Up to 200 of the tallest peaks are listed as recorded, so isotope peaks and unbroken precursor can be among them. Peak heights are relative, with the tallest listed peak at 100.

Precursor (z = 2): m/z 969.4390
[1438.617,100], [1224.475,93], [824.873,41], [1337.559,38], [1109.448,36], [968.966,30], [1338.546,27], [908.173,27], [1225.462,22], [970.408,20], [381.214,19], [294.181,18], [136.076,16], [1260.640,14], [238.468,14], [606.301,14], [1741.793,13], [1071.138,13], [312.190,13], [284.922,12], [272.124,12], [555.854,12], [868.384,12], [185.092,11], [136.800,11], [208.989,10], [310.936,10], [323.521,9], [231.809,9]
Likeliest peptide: TTSPITIDGDESDASWSR [high]
Modified residues: none | Theoretical neutral mass: 1936.8650 Da | Intensity explained: 57% | Protein match: Carbohydrate-binding domain-containing protein (Fjoh_2035, A5FIA0) | Protein positions: 38-55
Explained peaks:
185.092	b2-H2O+
272.124	b3-H2O+
294.181	int. PIT-H2O
312.190	int. PIT
606.301	y5+
824.873	y15++
868.384	y16++
1109.448	y10+
1224.475	y11+
1337.559	y12+
1438.617	y13+

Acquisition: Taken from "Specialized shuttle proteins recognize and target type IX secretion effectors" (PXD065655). Sample organism: Flavobacterium johnsoniae. Conditions of this sample: strain: CJ1827 (streptomycin-resistant derivative of ATCC 17061); material: cell lysate; medium: Casitone Yeast Extract (CYE); extract: anti-GFP co-immunoprecipitation after DSSO cross-linking. Digestion of the proteins employed trypsin. Analysis was carried out on Q Exactive Plus. These are deconvoluted peaks, so an ion of higher charge, the precursor included, can appear at its 1+ m/z.